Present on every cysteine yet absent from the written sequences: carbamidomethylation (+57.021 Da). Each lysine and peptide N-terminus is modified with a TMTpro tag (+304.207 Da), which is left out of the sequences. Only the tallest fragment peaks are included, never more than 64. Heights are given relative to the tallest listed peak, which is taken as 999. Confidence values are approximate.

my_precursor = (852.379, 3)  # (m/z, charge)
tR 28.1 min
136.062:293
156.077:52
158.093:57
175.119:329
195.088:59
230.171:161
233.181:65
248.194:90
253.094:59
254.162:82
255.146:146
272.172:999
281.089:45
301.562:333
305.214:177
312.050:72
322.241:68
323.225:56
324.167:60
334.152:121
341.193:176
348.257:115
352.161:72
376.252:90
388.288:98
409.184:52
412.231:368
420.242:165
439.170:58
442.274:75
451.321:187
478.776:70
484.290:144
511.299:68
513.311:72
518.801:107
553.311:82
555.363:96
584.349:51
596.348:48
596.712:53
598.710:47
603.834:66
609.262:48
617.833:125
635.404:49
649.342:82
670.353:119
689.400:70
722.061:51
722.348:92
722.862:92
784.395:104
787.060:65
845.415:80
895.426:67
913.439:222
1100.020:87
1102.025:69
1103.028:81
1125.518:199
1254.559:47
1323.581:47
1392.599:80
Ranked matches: {"DKDS[+79.9663]S[+79.9663]EPDENPATEPR": "99%"}
Calculated monoisotopic mass: 2554.1123 Da | Protein: Hepatic and glial cell adhesion molecule (Hepacam, Q640R3) | Residues: 317-332 | Measured neutral mass: 2554.115 Da | Order not fixed by the main ion series: K2-D3, P7-D8, P11-E14
Peak assignments: [(158.093, "y1-NH3"), (175.119, "y1"), (254.162, "y2-H2O"), (255.146, "y2-NH3"), (272.172, "y2"), (305.214, "intact tag"), (420.242, "b1"), (484.290, "b3²⁺"), (518.801, "b4-H3PO4²⁺"), (670.353, "y6"), (784.395, "y7"), (895.426, "y8-H2O"), (913.439, "y8"), (1125.518, "y10"), (1254.559, "y11"), (1323.581, "y12-H3PO4")]

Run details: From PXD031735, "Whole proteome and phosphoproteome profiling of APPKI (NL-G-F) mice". The sample is from Mus musculus. The sample: material: brain. The peptides result from digestion with trypsin. The instrument was Q Exactive HF, and the fragmentation method was HCD.